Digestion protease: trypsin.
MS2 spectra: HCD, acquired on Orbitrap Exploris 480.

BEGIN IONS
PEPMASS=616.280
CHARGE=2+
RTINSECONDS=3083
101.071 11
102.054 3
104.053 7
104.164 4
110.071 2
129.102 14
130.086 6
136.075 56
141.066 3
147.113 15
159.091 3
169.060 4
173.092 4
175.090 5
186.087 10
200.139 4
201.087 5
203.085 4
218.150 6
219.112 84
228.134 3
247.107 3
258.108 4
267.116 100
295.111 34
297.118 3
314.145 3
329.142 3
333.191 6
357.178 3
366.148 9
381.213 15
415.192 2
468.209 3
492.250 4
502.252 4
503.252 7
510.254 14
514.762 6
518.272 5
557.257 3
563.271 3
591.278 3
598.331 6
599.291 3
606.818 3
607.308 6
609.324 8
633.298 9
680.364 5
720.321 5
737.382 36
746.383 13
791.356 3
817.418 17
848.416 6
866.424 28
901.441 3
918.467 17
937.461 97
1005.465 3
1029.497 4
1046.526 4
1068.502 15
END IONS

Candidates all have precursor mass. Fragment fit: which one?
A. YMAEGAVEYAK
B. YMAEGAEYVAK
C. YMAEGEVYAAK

A, YMAEGAVEYAK. How many b and y ions does each candidate match? 12 for A, 10 for B and 9 for C.

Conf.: strong
Peak assignments:
267.116  a2
937.461  y9
136.075  imm(Y)
737.382  y7
295.111  b2
866.424  y8
1068.502  y10
381.213  y3
147.113  y1
129.102  y1-H2O
510.254  y4
366.148  b3
609.324  y5
104.053  imm(M)
130.086  y1-NH3
848.416  y8-H2O
218.150  y2
201.087  internal AE
680.364  y6
175.090  internal MA-CO
173.092  internal AE-CO
258.108  internal AEG
200.139  y2-H2O
492.250  y4-H2O
203.085  internal MA
357.178  internal EGAV
228.134  internal GAV
102.054  imm(E)
Looks chimeric with: ANQTALDNAWK/2 at m/z 616.31, with b2 186.087, b3 314.145, y2 333.191, b4 415.192, y4 518.272, y5 633.298, y6 746.383, y7 817.418, y8 918.467, y9 1046.526